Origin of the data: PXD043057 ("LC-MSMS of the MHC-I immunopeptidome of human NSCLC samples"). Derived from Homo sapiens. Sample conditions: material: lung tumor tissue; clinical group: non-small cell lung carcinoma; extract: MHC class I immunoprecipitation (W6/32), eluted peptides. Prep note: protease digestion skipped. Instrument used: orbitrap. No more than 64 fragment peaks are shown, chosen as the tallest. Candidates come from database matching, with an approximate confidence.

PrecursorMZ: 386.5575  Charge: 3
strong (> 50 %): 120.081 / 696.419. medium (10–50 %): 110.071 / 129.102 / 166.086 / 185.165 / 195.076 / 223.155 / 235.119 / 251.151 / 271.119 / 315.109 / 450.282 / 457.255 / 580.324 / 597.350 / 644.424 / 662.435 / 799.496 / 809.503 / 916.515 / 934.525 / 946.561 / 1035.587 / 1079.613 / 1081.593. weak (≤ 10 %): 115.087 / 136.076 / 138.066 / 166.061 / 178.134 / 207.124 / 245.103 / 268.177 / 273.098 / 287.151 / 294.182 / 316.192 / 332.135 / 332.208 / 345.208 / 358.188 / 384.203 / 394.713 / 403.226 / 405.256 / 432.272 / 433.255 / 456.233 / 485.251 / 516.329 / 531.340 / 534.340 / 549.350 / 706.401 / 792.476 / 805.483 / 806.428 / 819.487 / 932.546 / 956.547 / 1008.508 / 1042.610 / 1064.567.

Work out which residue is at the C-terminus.
Phenylalanine, symbol F.

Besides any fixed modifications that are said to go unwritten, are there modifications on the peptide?
No modifications to list.

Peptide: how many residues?
Peptide length = 9 residues.

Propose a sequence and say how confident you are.
NPHLVFRKF
Confidence in the match: 0.99
Could also be: nothing close

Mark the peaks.
110.071 imm H | 120.081 imm F | 166.086 y1 | 195.076 b2-NH3 | 207.124 int(PH-CO) | 223.155 int(HL-CO) | 235.119 int(PH) | 251.151 int(HL) | 294.182 y2 | 316.192 y7(3+) | 332.135 b3-NH3 | 405.256 y6(2+) | 432.272 y3-H2O | 433.255 y3-NH3 | 450.282 y3 | 516.329 int(LVFR) | 531.340 int(VFRK) | 580.324 y4-NH3 | 597.350 y4 | 696.419 y5 | 792.476 y6-NH3 | 809.503 y6 | 946.561 y7